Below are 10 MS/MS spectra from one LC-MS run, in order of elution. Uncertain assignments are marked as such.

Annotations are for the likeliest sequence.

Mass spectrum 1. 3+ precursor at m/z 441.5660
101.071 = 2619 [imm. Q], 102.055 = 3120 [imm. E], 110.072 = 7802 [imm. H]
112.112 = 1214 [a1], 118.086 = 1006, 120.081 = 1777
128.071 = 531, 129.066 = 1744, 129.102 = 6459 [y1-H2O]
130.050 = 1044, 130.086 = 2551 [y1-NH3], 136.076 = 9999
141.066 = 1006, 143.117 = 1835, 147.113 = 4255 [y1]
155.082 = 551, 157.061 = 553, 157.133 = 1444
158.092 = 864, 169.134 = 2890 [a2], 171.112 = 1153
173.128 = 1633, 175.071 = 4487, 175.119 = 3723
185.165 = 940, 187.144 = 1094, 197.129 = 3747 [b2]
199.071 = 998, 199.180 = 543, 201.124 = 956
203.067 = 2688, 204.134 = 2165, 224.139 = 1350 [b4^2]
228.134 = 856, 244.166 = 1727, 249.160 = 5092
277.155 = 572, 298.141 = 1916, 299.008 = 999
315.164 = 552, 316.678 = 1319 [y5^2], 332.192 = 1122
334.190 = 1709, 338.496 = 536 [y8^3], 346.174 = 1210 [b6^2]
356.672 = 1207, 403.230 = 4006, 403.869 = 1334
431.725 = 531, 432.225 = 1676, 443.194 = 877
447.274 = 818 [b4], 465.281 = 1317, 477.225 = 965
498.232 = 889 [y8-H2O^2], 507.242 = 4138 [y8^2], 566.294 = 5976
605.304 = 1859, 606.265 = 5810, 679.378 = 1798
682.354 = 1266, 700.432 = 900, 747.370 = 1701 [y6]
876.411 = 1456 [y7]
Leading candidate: [Delta:H(2)C(2)]-LGIHEDSQNRK
Estimated confidence: unlikely

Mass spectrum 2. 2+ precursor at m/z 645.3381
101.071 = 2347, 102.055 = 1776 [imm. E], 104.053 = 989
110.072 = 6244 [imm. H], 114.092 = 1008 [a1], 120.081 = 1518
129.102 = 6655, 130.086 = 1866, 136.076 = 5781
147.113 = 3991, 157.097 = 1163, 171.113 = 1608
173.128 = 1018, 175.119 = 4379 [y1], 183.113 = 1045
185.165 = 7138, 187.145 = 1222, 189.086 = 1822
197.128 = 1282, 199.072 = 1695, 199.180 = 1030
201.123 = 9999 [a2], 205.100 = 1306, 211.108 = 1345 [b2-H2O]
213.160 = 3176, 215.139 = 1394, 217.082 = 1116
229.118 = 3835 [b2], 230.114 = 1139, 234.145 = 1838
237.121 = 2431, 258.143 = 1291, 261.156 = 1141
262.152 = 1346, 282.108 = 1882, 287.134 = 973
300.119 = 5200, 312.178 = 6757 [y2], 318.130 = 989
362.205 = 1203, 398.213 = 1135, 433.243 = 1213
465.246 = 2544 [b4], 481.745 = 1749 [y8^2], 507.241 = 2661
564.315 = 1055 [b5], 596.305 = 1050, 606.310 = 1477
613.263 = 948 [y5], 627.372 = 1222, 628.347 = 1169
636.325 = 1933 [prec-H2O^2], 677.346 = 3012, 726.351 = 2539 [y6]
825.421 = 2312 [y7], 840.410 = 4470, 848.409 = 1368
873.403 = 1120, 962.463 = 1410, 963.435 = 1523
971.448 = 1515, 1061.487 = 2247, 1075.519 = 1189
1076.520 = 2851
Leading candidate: [Acetyl]-VSVHVIEGDHR
Estimated confidence: probable
Intensity explained: 33% | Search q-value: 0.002

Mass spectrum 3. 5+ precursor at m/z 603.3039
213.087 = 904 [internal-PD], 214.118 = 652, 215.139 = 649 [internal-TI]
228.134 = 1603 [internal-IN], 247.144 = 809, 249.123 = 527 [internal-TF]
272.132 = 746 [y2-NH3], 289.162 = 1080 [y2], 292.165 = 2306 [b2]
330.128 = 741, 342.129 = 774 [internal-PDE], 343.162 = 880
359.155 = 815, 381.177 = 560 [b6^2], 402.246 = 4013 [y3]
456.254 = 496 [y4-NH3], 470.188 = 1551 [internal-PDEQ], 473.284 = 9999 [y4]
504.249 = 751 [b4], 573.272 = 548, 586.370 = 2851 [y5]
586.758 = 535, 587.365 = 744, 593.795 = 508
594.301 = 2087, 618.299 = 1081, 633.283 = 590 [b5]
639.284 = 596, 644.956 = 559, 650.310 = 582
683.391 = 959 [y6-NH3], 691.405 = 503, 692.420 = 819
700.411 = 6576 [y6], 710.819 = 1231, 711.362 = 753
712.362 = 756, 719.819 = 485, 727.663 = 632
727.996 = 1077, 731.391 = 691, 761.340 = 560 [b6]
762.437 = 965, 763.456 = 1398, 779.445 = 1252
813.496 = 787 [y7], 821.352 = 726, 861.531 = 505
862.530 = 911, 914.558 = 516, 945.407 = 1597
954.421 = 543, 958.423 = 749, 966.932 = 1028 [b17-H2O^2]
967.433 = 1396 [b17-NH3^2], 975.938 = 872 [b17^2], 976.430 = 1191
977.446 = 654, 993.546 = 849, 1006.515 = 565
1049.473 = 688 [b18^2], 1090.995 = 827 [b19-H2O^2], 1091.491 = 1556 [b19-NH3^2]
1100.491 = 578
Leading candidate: YKPDEQPSLM[Oxidation]PHHDASTFTINIALNR via the M+1 peak
Estimated confidence: probable
Intensity explained: 59% | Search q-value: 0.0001

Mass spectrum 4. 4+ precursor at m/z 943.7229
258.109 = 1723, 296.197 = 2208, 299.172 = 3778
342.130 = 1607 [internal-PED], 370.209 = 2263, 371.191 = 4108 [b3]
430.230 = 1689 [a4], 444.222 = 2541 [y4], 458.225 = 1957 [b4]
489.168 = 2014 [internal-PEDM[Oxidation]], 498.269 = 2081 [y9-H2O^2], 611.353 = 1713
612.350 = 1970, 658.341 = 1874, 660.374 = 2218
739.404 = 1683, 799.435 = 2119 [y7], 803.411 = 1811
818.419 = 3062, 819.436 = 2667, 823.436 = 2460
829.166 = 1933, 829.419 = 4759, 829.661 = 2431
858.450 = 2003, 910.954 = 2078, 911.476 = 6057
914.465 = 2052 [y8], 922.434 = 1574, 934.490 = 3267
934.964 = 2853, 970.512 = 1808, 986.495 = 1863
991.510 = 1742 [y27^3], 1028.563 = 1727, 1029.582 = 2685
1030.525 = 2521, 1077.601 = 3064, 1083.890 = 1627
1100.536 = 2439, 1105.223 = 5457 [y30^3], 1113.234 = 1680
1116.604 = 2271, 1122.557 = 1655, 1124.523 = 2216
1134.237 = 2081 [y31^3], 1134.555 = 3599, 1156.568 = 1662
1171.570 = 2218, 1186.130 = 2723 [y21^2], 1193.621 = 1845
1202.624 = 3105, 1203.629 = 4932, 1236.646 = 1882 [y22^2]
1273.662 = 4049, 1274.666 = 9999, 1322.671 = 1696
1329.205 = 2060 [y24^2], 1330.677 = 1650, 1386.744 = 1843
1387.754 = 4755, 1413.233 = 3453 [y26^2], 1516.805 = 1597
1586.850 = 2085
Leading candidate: LQESPEDM[Oxidation]PAGQTPHTVILFAHNDLVDKVQPGDR via the M+1 peak
Estimated confidence: probable
Intensity explained: 24% | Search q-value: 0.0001

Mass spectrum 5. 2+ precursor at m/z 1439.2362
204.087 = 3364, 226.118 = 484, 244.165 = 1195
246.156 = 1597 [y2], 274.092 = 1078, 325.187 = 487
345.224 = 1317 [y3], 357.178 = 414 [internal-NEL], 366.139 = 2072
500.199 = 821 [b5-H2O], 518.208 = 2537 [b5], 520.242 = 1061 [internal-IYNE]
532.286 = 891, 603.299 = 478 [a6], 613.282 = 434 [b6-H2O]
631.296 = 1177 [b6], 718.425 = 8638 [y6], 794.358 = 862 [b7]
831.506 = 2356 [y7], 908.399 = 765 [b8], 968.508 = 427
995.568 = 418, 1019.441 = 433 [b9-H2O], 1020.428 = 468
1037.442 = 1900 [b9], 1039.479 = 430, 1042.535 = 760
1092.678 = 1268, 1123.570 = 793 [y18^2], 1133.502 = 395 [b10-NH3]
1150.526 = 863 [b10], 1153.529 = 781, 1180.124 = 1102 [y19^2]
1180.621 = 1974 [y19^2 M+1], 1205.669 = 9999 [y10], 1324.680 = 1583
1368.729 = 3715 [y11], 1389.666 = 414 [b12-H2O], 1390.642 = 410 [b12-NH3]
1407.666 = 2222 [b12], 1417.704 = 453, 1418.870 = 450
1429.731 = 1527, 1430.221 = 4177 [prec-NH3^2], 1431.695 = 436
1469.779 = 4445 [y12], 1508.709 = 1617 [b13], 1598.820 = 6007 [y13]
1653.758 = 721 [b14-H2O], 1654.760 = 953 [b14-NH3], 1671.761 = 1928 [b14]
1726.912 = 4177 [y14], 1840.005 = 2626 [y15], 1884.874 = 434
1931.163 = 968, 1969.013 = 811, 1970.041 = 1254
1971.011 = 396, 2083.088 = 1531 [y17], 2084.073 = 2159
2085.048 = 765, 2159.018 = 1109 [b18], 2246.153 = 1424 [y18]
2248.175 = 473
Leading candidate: LDSSDIYNELKETYPNYLPLYVAR via the M+1 peak
Estimated confidence: confident
Intensity explained: 75% | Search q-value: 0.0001

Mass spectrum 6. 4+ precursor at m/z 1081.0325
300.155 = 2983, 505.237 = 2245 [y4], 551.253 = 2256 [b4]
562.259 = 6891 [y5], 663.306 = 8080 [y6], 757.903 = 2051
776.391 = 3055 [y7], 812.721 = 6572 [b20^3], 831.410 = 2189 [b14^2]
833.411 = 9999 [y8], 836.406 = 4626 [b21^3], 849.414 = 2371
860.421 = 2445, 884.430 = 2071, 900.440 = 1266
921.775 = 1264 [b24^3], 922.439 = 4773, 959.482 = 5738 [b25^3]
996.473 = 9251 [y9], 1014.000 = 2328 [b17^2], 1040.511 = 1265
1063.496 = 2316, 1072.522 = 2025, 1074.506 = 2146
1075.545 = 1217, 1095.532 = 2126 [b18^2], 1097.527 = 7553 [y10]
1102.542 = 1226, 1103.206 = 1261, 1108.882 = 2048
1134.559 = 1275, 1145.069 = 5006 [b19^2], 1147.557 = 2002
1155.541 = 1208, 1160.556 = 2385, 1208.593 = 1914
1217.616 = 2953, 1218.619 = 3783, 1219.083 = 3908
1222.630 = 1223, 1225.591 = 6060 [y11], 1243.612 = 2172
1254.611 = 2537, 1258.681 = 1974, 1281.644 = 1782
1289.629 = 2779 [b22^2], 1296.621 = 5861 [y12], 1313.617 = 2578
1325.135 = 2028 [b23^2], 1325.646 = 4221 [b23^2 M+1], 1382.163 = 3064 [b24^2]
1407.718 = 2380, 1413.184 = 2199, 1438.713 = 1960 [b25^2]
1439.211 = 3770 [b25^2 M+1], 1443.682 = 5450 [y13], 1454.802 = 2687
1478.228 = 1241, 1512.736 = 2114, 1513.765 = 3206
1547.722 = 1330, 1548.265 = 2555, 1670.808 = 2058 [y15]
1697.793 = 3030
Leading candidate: RC[Carbamidomethyl]PHPLTFDVNNPLHLDYVM[Oxidation]AAANLFAQTYGLTGSQDR via the M+2 peak
Estimated confidence: probable
Other possibilities: RC[Carbamidomethyl]PHPLTFDVNNPLHLDYVM[Oxidation]AAAN[Deamidated]LFAQTYGLTGSQDR via the M+1 peak, unlikely
The extra dalton could be deamidation or an isotope peak.
Intensity explained: 58% | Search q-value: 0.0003

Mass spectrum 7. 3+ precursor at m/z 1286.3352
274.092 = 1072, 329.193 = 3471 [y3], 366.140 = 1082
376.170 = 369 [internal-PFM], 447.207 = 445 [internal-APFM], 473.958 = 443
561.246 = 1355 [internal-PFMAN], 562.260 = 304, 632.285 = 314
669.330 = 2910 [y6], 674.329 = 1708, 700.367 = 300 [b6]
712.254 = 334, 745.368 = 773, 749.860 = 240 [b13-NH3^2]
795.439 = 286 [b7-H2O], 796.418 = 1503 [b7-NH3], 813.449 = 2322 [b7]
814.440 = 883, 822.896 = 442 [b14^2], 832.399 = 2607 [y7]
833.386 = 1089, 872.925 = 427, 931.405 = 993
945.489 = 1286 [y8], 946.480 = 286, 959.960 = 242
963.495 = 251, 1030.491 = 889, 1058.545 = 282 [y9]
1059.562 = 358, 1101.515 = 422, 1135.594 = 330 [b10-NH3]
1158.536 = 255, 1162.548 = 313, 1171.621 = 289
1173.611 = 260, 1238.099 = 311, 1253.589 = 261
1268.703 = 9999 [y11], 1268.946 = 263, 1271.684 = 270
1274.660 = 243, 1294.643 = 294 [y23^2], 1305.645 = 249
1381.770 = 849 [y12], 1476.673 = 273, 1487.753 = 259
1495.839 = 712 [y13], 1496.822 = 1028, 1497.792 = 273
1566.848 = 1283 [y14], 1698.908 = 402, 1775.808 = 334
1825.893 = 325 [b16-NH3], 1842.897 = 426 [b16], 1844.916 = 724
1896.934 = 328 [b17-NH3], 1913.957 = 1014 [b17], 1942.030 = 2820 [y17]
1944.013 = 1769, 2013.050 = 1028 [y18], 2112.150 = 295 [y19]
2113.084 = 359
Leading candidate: QLESNKIPELDM[Oxidation]TEVVAPFMANIPLLLYPQDGPR via the M+2 peak
Estimated confidence: probable
Intensity explained: 65% | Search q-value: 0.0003

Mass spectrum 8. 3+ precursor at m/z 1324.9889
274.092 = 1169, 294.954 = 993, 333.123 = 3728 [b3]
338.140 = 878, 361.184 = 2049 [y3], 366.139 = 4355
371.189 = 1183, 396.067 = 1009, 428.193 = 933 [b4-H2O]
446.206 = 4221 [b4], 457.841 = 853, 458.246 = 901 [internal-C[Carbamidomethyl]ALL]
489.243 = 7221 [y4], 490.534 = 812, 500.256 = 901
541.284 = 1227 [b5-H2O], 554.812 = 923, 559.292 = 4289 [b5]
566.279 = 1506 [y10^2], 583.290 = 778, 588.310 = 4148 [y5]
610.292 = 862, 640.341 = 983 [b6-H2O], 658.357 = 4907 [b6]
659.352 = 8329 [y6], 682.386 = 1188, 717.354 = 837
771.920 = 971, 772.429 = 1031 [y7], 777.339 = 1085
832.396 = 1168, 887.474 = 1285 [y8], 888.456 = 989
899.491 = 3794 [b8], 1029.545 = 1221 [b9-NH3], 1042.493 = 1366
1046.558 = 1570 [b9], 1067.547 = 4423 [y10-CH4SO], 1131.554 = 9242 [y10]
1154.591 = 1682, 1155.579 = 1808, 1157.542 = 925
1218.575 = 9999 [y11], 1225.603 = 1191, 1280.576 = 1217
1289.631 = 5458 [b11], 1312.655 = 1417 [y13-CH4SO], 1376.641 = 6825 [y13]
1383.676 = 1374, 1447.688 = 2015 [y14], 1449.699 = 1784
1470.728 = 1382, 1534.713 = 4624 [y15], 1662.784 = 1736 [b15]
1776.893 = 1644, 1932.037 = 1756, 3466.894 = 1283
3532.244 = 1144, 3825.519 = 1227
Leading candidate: TC[Carbamidomethyl]ALLVQLFDQSAQSYQELLQSASASPM[Oxidation]DIAVQEGR via the M+2 peak
Estimated confidence: possible
Other possibilities: TC[Carbamidomethyl]ALLVQLFDQSAQ[Deamidated]SYQELLQSASASPM[Oxidation]DIAVQEGR via the M+1 peak, unlikely; TC[Carbamidomethyl]ALLVQLFDQ[Deamidated]SAQSYQELLQSASASPM[Oxidation]DIAVQEGR via the M+1 peak, unlikely; TC[Carbamidomethyl]ALLVQLFDQSAQSYQ[Deamidated]ELLQSASASPM[Oxidation]DIAVQEGR via the M+1 peak, unlikely
The extra dalton could be deamidation or an isotope peak.

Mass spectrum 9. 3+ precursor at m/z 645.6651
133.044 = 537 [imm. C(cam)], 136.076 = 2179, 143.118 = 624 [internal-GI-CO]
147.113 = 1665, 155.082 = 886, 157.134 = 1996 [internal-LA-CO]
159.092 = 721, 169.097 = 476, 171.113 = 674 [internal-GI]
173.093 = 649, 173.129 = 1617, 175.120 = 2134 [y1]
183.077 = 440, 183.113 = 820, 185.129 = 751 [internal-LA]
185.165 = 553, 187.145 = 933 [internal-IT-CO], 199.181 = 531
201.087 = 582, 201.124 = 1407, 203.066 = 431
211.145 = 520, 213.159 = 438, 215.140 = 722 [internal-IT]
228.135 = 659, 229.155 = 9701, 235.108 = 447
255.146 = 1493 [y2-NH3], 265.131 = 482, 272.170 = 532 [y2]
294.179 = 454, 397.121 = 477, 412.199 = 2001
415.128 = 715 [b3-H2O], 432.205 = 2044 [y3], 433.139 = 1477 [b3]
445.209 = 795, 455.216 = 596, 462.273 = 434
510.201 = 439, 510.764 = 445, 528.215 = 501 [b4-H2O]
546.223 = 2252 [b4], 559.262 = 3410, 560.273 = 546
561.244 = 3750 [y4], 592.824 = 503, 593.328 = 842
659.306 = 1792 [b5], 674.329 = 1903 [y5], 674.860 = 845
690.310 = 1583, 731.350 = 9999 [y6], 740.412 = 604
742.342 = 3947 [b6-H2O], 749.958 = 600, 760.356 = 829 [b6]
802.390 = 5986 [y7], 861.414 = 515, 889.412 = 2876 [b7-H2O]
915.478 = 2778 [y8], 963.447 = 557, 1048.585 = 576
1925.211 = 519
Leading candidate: [Acetyl]-ETC[Carbamidomethyl]LITFLLAGIEC[Carbamidomethyl]PR
Estimated confidence: probable
Intensity explained: 55% | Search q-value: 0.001

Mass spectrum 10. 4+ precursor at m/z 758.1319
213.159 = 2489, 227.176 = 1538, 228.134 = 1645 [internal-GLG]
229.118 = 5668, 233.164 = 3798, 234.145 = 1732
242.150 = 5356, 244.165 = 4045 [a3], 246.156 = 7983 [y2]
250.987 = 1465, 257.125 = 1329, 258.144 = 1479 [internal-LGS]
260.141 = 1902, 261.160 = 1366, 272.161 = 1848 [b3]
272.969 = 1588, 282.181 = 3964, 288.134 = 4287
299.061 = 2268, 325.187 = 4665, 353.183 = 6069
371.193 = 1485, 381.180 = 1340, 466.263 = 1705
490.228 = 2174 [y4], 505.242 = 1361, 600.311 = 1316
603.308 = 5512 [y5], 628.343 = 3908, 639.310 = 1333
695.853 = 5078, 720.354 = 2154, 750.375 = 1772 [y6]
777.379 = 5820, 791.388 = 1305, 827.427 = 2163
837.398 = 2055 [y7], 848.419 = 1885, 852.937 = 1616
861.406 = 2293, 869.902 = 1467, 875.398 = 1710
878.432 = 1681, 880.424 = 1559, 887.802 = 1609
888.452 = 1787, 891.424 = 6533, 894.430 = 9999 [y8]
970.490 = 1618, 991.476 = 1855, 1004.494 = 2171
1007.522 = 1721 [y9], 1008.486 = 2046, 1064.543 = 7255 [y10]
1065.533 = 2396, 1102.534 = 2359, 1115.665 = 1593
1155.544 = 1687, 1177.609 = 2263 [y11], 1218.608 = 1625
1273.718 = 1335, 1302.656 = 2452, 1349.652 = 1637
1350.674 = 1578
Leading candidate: SAIDYSDSAM[Oxidation]LQAQQLLLGLGSFLEDAR via the M+1 peak
Estimated confidence: probable
Intensity explained: 28% | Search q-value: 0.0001

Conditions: This one is from Homo sapiens. Extracellular nanoparticles (small extracellular vesicles, non-vesicular fractions, exomeres and supermeres) were isolated from DiFi colorectal cancer cells by sequential ultracentrifugation and iodixanol gradients. Their proteomes were compared by LC-MS/MS to define the protein content of supermeres. Enzyme used for proteolysis: trypsin. The fragmentation method was HCD, and the measurements were made on Q Exactive Plus.